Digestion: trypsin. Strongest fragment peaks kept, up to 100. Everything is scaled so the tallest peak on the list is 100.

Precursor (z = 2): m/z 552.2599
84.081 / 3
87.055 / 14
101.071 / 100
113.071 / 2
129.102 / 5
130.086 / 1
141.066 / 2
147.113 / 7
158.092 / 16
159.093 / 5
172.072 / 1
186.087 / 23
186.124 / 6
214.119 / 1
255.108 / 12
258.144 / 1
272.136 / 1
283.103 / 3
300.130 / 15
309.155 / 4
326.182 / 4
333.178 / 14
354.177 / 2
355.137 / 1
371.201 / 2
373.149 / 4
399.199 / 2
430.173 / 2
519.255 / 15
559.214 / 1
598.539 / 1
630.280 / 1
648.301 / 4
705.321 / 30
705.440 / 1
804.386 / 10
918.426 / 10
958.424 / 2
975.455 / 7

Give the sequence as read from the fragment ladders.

Precursor m/z = 552.2599, charge = 2+, neutral mass = 1102.505 Da.

The y ladder begins at 19.018 (water plus a proton) and is read from the C-terminus:
y1 147.113: +128.095 = K
y(n) 333.178: +186.065 = a mass that would fit W, or A + D, or E + G
y(n) 519.255: +186.077 = W
y(n) 648.301: +129.046 = E
y(n) 705.321: +57.020 = G
y(n) 804.386: +99.065 = V
y(n) 918.426: +114.040 = N
y(n) 975.455: +57.029 = G
Taking the last y ion from MH+ leaves 128.06 = A with the terminal +57.02

b ions: N-terminus first, starting mass one proton (1.007):
b2 186.087: +185.080 = a mass that would fit A + N, or G + Q
b3 300.130: +114.043 = N
b4 399.199: +99.069 = V

So far the sequence reads (cam)-AGNVGEW(186.065 Da)K, with masses in place of the unread parts.

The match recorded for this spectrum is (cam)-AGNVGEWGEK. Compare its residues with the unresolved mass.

186.065 = GE (calculated 186.064)
Its calculated mass is 1102.504 Da, and the precursor gives 1102.505.

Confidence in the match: high
Fragment matches: 84.081 [K-NH3 immonium] | 87.055 [N immonium] | 101.071 [a1+] | 129.102 [y1-H2O+] | 130.086 [y1-NH3+] | 147.113 [y1+] | 158.092 [a2+] | 159.093 [W immonium] | 172.072 [internal GN] | 186.087 [b2+] | 186.124 [internal NV-CO] | 214.119 [internal NV] | 258.144 [y2-H2O+] | 272.136 [a3+] | 283.103 [b3-NH3+] | 300.130 [b3+] | 333.178 [y3+] | 371.201 [a4+] | 373.149 [internal GEW] | 399.199 [b4+] | 430.173 [internal GEWG] | 519.255 [y4+] | 648.301 [y5+] | 705.321 [y6+] | 804.386 [y7+] | 918.426 [y8+] | 958.424 [y9-NH3+] | 975.455 [y9+]